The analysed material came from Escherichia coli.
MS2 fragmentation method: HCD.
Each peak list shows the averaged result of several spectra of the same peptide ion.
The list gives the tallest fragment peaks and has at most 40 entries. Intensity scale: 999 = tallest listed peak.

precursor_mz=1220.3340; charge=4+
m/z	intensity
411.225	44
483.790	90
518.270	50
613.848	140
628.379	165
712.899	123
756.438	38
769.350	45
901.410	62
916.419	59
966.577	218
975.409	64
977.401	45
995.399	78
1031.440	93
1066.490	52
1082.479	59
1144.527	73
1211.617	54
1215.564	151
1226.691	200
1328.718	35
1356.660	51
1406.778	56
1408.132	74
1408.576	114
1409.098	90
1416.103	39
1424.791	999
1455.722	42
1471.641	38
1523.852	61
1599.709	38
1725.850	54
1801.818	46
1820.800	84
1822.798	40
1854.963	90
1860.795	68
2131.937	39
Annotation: 628.38 = y6 | 756.44 = y7 +Q | 966.58 = y9 +PL | 483.79 = y9(2+) | 1226.69 = y11 +PY | 613.85 = y11(2+) | 1424.79 = y13 +PT | 712.90 = y13(2+) | 1523.85 = y14 +V | 1406.78 = y13-18 | 411.23 = PVDV internal
Hits:
- FM[Oxidation]STAM[Oxidation]FYPC[Carbamidomethyl]N[Deamidated]YGYINHTLSLDGDPVDVLVPTPYPLQPGSVIR (30%)
- FM[Oxidation]STAM[Oxidation]FYPC[Carbamidomethyl]NYGYIN[Deamidated]HTLSLDGDPVDVLVPTPYPLQPGSVIR (30%)
Same sequence; the site is what is uncertain.